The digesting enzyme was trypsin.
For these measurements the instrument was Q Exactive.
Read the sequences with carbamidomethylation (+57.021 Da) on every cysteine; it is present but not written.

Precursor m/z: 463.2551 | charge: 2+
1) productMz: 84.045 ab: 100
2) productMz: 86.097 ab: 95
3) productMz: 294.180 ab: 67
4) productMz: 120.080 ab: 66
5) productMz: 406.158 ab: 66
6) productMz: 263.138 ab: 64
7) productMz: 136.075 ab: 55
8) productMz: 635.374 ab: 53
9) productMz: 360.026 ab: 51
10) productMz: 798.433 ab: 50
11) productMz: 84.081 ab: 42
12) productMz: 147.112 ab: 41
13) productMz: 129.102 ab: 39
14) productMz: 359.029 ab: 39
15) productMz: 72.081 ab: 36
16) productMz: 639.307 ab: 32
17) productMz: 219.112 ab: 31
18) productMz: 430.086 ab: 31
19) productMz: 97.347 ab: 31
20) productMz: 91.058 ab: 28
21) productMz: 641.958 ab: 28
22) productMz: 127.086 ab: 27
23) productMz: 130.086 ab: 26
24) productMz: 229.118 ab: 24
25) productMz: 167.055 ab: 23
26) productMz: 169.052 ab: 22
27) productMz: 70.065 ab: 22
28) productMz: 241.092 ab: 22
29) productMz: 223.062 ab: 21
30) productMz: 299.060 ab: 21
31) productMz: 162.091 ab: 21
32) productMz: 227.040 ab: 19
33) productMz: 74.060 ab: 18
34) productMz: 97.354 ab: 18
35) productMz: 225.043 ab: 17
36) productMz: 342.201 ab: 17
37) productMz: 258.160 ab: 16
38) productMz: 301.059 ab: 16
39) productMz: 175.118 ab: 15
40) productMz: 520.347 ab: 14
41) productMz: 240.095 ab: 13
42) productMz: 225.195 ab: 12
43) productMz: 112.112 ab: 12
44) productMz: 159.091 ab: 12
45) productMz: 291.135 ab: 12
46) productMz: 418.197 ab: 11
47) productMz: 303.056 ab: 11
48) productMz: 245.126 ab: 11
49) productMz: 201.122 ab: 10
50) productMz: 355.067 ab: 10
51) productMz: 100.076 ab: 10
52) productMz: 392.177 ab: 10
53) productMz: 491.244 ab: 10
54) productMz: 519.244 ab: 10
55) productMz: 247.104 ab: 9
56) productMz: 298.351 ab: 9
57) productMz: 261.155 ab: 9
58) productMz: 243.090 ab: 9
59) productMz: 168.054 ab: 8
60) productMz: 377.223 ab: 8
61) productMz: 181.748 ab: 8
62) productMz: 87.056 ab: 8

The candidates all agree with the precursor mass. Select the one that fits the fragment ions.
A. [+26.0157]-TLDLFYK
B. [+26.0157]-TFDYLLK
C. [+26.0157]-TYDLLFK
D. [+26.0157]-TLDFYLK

The answer is C.

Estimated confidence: 85%
Assigned peaks:
immonium T 74.06
immonium K-NH3 84.08
immonium L/I 86.10
a1 100.08
immonium F 120.08
y1-H2O 129.10
y1-NH3 130.09
immonium Y 136.08
y1 147.11
a2 263.14
b2 291.14
y2 294.18
DLL internal 342.20
YDL internal 392.18
b3 406.16
a4 491.24
b4 519.24
y4 520.35
y5 635.37
y6 798.43